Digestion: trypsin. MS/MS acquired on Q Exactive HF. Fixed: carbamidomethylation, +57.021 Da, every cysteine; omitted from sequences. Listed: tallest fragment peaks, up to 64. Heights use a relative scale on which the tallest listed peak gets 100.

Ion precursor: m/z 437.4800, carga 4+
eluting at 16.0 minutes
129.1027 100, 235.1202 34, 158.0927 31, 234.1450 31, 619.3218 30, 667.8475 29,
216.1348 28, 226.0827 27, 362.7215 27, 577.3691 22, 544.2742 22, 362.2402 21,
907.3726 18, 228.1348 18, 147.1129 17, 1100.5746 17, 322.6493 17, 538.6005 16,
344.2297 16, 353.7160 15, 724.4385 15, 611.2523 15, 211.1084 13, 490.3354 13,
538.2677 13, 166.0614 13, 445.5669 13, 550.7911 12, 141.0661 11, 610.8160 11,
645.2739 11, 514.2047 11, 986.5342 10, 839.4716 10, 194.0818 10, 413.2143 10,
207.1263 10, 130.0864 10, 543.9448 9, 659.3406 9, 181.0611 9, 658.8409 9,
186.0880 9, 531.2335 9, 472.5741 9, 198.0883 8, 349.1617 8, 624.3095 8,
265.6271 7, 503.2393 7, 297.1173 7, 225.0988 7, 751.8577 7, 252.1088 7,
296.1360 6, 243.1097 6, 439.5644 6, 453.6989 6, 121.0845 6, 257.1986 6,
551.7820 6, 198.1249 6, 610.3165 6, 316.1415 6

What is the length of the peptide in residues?
Its length is 15 residues.

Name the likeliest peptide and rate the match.
VQNAPHNFDFSKKSK - very high

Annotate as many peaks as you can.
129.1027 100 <y1-H2O>, 235.1202 34 <int PH>, 158.0927 31 <int NA-CO>, 234.1450 31 <y2>, 619.3218 30 <y10++>, 667.8475 29 <y11++>,
216.1348 28 <y2-H2O>, 226.0827 27 <none>, 362.7215 27 <y6++>, 577.3691 22 <y5>, 544.2742 22 <none>, 362.2402 21 <y3>,
907.3726 18 <none>, 228.1348 18 <b2>, 147.1129 17 <y1>, 1100.5746 17 <y9>, 322.6493 17 <none>, 538.6005 16 <none>,
344.2297 16 <y3-H2O>, 353.7160 15 <y6-H2O++>, 724.4385 15 <y6>, 611.2523 15 <none>, 211.1084 13 <b2-NH3>, 490.3354 13 <y4>,
538.2677 13 <none>, 166.0614 13 <none>, 445.5669 13 <y11+++>, 550.7911 12 <y9++>, 141.0661 11 <none>, 610.8160 11 <none>,
645.2739 11 <none>, 514.2047 11 <int HNFD>, 986.5342 10 <y8>, 839.4716 10 <none>, 194.0818 10 <none>, 413.2143 10 <b4>,
207.1263 10 <int PH-CO>, 130.0864 10 <y1-NH3>, 543.9448 9 <none>, 659.3406 9 <y11-H2O++ 13C>, 181.0611 9 <none>, 658.8409 9 <y11-H2O++>,
186.0880 9 <int NA>, 531.2335 9 <none>, 472.5741 9 <none>, 198.0883 8 <none>, 349.1617 8 <int PHN>, 624.3095 8 <none>,
265.6271 7 <none>, 503.2393 7 <none>, 297.1173 7 <none>, 225.0988 7 <none>, 751.8577 7 <none>, 252.1088 7 <int HN>,
296.1360 6 <none>, 243.1097 6 <int QN>, 439.5644 6 <none>, 453.6989 6 <none>, 121.0845 6 <none>, 257.1986 6 <int KK>,
551.7820 6 <none>, 198.1249 6 <none>, 610.3165 6 <y10-H2O++>, 316.1415 6 <none>

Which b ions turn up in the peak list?
b2 and b4.

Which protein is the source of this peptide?
Vitellogenin A (VgA, A0A1L5LBJ0, Locusta migratoria), residues 1316 to 1330.

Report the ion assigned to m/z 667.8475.
The m/z 667.8475 peak is y11++, meaning the last 11 residues (PHNFDFSKKSK), charge 2+.

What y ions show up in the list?
y1, y2, y3, y4, y5, y6, y8, y9, y10 and y11.